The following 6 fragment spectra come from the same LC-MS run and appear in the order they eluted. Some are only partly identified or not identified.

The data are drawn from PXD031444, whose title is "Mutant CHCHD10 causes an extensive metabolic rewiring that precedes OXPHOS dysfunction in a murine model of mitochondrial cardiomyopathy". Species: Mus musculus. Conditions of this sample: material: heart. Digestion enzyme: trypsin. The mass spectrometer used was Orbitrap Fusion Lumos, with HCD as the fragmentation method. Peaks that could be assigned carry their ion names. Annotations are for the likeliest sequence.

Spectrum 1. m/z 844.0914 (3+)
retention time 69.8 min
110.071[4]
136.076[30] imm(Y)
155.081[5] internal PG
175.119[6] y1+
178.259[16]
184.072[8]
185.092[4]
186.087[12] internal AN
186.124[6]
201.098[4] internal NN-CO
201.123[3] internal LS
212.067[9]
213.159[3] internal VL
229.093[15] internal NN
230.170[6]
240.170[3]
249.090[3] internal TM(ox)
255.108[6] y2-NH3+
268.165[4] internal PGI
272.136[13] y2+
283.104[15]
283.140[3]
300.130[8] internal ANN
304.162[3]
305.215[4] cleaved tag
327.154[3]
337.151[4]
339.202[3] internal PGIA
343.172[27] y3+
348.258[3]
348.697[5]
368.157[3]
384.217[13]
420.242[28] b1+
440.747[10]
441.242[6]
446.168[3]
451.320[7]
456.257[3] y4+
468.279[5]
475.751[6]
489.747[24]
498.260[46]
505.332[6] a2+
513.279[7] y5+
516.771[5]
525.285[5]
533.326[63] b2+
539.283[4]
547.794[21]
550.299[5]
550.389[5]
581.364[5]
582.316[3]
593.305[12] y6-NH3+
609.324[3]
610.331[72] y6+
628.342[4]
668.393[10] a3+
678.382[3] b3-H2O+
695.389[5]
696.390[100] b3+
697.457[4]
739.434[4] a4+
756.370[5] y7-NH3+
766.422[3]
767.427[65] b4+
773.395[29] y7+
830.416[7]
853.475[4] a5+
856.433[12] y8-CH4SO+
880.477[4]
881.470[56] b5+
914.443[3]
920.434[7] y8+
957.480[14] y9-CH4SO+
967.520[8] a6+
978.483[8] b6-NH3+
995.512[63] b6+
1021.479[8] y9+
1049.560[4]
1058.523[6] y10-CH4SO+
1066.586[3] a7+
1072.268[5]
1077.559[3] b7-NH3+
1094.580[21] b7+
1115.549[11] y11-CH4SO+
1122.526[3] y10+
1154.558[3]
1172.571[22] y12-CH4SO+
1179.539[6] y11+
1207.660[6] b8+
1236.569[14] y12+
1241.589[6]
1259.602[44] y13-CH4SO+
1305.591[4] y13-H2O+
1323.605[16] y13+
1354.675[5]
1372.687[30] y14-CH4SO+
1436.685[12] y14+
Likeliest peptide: (tmtpro)-DLYANNVLSGGTTM(ox)YPGIAD(-h2o)R
Confidence: strong
Could also be: n/a
Formula: C104[13C]7H173N27[15N]2O36S | Precursor error: +1.2 ppm

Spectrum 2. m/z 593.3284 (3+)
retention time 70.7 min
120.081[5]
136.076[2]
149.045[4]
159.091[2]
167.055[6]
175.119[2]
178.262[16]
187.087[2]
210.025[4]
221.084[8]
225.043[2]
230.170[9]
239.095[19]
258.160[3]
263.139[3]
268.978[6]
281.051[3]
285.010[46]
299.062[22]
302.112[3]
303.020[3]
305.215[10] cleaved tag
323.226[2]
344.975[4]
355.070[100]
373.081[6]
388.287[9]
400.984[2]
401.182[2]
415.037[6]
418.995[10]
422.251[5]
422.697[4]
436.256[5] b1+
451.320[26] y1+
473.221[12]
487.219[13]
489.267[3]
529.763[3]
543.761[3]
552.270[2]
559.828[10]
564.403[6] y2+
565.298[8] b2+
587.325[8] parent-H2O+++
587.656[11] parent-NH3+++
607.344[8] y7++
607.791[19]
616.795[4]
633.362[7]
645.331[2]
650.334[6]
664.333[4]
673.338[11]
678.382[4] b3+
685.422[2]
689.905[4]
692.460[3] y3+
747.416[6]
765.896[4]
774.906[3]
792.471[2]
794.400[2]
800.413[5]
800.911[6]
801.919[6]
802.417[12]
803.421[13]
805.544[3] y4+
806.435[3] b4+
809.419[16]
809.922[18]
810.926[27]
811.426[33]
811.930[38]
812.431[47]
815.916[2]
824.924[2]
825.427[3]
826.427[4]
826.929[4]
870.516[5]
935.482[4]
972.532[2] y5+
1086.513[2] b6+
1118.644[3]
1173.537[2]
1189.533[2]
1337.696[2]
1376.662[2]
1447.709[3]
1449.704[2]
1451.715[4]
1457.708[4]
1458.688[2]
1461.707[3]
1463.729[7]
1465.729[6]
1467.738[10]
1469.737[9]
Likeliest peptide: (tmtpro)-MELQEIQLK(tmtpro), carrying a calcium ion in place of two protons (+37.947 Da) at an undetermined site
Confidence: very weak
Could also be: (tmtpro)-MEIQEIQLK(tmtpro) with a calcium ion in place of two protons (+37.947 Da) (unlocalised), very weak
Mass alone cannot separate the I and L versions.

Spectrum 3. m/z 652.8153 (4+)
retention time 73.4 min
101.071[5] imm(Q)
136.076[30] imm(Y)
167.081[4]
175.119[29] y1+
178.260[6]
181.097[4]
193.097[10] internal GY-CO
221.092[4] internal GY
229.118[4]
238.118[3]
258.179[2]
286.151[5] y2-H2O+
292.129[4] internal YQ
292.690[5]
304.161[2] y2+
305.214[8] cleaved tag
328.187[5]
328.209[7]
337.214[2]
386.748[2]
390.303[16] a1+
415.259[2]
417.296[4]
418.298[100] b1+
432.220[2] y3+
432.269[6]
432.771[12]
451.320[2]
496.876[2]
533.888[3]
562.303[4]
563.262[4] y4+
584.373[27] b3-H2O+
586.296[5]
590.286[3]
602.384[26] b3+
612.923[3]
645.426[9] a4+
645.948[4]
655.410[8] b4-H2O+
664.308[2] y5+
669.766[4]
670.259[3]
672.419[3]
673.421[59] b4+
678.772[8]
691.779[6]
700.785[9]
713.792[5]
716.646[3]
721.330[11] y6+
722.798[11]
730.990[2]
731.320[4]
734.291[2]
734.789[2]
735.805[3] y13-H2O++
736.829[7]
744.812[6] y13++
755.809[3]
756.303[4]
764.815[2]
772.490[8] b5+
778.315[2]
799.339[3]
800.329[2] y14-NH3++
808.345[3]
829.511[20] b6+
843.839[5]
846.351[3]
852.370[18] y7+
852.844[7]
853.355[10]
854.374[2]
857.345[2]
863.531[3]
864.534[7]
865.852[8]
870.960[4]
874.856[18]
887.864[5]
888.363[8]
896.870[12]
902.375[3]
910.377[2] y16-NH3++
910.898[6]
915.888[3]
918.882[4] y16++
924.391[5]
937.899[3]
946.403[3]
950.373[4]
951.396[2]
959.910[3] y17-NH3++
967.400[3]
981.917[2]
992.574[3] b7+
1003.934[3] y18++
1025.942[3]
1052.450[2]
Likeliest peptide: (tmtpro)-IPSAVGYQPTLATDMGTMQER plus a calcium ion in place of two protons (+37.947 Da), site not determined
Confidence: strong
Could also be: n/a
Species: Mus musculus

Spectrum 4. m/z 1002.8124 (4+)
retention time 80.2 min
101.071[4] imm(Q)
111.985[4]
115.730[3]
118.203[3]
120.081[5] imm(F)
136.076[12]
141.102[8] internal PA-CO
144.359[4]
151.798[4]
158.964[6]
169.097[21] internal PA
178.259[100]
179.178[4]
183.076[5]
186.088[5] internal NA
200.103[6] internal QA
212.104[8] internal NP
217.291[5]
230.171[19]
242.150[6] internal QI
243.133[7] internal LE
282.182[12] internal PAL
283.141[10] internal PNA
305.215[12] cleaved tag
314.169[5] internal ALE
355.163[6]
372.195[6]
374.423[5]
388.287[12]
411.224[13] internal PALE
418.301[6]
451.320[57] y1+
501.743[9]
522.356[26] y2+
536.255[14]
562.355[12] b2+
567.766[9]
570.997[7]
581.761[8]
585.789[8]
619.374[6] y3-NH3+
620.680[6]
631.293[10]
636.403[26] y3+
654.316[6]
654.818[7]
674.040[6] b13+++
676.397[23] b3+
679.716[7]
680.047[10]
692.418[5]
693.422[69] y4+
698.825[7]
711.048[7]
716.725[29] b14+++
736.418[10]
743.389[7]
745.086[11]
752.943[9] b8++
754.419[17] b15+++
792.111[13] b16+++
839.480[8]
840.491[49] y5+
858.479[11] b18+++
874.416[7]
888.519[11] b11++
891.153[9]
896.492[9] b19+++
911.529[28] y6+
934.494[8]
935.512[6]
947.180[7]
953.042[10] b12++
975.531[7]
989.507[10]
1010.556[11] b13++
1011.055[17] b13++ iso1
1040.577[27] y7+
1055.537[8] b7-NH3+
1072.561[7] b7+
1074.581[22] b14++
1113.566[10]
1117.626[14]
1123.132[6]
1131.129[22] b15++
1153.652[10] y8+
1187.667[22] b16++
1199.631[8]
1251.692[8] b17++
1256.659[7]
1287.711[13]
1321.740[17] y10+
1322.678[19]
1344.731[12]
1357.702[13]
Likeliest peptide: K(tmtpro)ENPNANK(tmtpro)GTLEDQIIQANPALEAFGNAK(tmtpro)
Confidence: weak
Could also be: (tmtpro)-KENPNANK(tmtpro)GTLEDQIIQANPALEAFGNAK(tmtpro), very weak
Too few site-determining ions to place the modification firmly.
Species: Mus musculus

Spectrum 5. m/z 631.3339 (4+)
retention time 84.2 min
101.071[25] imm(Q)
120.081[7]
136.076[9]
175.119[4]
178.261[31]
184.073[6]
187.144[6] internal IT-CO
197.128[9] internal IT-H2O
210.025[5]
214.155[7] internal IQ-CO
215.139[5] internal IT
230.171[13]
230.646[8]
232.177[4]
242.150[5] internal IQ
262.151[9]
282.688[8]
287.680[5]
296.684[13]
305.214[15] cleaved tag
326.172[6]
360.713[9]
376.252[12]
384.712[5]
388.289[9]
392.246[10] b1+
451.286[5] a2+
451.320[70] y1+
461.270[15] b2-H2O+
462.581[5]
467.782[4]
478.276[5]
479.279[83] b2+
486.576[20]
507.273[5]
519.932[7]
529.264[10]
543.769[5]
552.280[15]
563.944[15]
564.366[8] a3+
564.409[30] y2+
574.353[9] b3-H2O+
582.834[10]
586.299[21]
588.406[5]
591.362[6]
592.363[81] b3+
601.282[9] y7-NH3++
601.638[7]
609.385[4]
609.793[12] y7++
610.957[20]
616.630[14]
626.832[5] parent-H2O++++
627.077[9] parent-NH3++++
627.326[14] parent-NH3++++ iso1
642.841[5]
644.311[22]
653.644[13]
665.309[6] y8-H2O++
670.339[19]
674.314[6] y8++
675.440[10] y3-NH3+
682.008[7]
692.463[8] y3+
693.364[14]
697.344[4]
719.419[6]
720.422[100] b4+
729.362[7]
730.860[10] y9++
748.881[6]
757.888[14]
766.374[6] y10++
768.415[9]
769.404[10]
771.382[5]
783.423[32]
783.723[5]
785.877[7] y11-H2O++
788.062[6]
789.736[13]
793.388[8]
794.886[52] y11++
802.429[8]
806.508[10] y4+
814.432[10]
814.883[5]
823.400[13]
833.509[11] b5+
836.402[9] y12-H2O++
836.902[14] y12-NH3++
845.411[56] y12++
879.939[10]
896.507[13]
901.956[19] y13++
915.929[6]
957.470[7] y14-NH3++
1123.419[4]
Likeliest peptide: (tmtpro)-SSIQITGALEDQMNQLK(tmtpro) with a calcium ion in place of two protons (+37.947 Da) (unlocalised)
Confidence: strong
Could also be: n/a
Species: Mus musculus

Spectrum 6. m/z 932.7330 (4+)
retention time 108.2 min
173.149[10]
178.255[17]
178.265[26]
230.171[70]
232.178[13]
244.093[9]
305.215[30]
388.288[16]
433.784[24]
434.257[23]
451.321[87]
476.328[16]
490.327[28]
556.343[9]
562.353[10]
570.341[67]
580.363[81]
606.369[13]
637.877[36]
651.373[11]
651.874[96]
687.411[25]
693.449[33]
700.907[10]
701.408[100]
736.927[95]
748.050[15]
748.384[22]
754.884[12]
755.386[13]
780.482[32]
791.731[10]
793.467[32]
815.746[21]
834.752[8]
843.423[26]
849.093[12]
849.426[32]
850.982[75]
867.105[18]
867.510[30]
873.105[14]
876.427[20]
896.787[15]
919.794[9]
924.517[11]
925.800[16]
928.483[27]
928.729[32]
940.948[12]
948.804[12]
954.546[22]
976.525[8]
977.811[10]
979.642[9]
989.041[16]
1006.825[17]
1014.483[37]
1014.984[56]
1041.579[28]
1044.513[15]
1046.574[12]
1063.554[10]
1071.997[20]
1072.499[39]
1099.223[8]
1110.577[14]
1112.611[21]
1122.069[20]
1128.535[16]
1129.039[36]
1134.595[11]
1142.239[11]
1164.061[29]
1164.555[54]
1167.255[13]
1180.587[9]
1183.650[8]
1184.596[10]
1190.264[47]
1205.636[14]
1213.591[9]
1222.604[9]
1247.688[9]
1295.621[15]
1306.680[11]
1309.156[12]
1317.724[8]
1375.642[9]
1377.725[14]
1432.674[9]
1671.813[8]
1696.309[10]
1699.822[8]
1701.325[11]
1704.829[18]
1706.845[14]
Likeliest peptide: no reliable match